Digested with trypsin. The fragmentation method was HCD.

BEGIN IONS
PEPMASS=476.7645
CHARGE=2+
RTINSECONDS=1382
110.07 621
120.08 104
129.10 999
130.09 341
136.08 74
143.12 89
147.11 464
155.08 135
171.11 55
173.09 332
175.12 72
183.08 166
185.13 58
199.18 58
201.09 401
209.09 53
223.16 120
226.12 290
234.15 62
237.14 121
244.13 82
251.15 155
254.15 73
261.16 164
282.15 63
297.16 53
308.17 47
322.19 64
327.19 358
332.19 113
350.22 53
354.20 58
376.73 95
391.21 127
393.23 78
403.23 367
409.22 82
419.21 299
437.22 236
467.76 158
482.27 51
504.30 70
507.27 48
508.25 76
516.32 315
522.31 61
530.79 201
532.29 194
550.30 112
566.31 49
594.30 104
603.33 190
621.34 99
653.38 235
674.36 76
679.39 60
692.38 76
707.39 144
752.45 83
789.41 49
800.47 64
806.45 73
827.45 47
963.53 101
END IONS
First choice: EAVHIAANK 99%
Modifications: none
Chemical formula: C41H69N13O13
Backbone bonds with an ion: 7 of 8
Stretches of unproven order: E1-A2
Peaks accounted for: y1 147.11; y2 261.16; y3 332.19; y4 403.23; y5 516.32; y6 653.38; y6++ 327.19; y7++ 376.73; b2 201.09; b4 437.22; b5 550.30; b6 621.34; b7 692.38; y1-H2O 129.10; y1-NH3 130.09; y2-NH3 244.13; y8-NH3 806.45; b2-H2O 183.08; b3-H2O 282.15; b4-H2O 419.21; b5-H2O 532.29; b6-H2O 603.33; b7-H2O 674.36; a2 173.09; a4 409.22; a5 522.31; parent-H2O++ 467.76; internal AV-CO 143.12; internal AV 171.11; internal IA 185.13; internal HI-CO 223.16; internal VH 237.14; internal HI 251.15; internal AVH 308.17; internal HIA 322.19; internal VHI 350.22; internal HIAA 393.23; imm H 110.07